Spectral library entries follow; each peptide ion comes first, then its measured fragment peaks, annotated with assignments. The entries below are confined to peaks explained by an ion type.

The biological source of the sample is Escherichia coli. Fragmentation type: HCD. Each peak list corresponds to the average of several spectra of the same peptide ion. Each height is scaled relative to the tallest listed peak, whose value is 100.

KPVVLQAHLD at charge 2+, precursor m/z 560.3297
mz 101.071 intens 12.9 = imm(Q)
mz 110.071 intens 100.0 = imm(H)
mz 226.154 intens 10.2 = b2+
mz 307.213 intens 11.1 = b3-H2O+
mz 384.187 intens 27.2 = y3+
mz 455.228 intens 11.5 = y4+
mz 583.288 intens 9.8 = y5+
mz 696.373 intens 11.4 = y6+
mz 736.475 intens 16.7 = b7+
mz 795.431 intens 17.6 = y7+
mz 894.510 intens 9.2 = y8+
Match probability: 0.99